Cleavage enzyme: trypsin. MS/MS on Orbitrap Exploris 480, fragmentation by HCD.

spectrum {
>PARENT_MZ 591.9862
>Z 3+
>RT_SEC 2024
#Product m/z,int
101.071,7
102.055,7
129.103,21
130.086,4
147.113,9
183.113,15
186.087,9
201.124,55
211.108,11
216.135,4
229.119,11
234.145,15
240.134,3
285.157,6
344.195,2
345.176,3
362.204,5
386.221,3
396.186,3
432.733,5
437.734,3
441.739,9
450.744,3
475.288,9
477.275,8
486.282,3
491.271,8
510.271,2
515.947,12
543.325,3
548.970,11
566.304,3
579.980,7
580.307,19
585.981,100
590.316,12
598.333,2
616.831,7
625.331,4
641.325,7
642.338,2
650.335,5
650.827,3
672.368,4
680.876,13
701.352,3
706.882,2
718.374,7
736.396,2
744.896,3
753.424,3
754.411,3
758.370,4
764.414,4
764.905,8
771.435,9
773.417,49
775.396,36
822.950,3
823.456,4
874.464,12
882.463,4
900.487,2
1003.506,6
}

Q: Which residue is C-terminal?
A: That is lysine (K).

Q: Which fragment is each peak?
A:
147.113,y1 +K
234.145,y2 +S
362.204,y3 +Q
475.288,y4 +I
590.316,y5 +D
718.374,y6 +Q
775.396,y7 +G
874.464,y8 +V
437.734,y8 2+
1003.506,y9 +E
566.304,y10 2+ +K
616.831,y11 2+ +T
680.876,y12 2+ +K
773.417,y14 2+ +GQ
515.947,y14 3+
822.950,y15 2+ +V
548.970,y15 3+
229.119,b2 +EV
771.435,b7
386.221,b7 2+
900.487,b8 +E
450.744,b8 2+
650.335,b12 2+
129.103,y1-H2O
130.086,y1-NH3
216.135,y2-H2O
344.195,y3-H2O
345.176,y3-NH3
701.352,y6-NH3
758.370,y7-NH3
672.368,y12-NH3 2+
736.396,y13-NH3 2+
764.414,y14-H2O 2+
764.905,y14-NH3 2+
211.108,b2-H2O
396.186,b4-H2O
625.331,b6-H2O
753.424,b7-H2O
754.411,b7-NH3
882.463,b8-H2O
441.739,b8-H2O 2+
491.271,b9-H2O 2+
641.325,b12-H2O 2+
102.055,a1
201.124,a2
585.981,precursor-H2O 3+
186.087,int(GQ)
285.157,int(VGQ)
101.071,Q immonium
823.456,y15 2+ 13C

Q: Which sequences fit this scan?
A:
#1 EVGQKTKEVGQDIQSK 0.99